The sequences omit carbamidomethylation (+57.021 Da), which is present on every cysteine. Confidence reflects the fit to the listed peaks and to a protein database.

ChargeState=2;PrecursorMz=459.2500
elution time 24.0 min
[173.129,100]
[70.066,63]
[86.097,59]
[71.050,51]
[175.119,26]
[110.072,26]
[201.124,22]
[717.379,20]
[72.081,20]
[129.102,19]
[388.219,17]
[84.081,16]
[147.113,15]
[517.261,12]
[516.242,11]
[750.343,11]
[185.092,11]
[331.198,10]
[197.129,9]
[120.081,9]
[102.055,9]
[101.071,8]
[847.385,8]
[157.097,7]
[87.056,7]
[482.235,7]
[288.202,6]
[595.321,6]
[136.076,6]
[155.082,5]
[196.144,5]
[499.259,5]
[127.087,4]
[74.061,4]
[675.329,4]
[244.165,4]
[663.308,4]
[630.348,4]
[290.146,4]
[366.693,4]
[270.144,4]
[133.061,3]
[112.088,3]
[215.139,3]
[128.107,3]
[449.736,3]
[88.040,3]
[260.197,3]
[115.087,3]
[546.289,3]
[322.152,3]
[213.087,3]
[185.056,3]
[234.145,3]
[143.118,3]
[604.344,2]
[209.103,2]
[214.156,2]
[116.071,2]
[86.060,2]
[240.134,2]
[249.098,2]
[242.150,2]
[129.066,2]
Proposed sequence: SLSIEGPSK
Confidence: 0.99
Other contenders: none
Mods: none; Chemical formula: C39H68N10O15; Explained intensity: 57%; Bonds covered: 7 of 8; Termini: one end was not made by the enzyme; Stretches of unproven order: S1-L2
Fragment assignments: imm P (70.066), imm K-NH3 (84.081), imm L/I (86.097), imm E (102.055), internal-GP-CO (127.087), y1-H2O+ (129.102), y1+ (147.113), internal-GP (155.082), internal-PS-CO (157.097), a2+ (173.129), internal-PS (185.092), b2+ (201.124), y2+ (234.145), b3-H2O+ (270.144), y3+ (331.198), y4+ (388.219), y5+ (517.261), y6+ (630.348), y7+ (717.379)

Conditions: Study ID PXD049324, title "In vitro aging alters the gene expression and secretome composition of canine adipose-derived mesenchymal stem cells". Material from Canis lupus familiaris was analysed. Experimental condition: strain: adipose-derived mesenchymal stem cells; material: secretome (conditioned culture medium); health: healthy donor; medium: serum-free DMEM low glucose, 48 h; extract: TCA/deoxycholate protein precipitation, trypsin digest. Digestion: trypsin. Acquisition was done on Q Exactive Plus.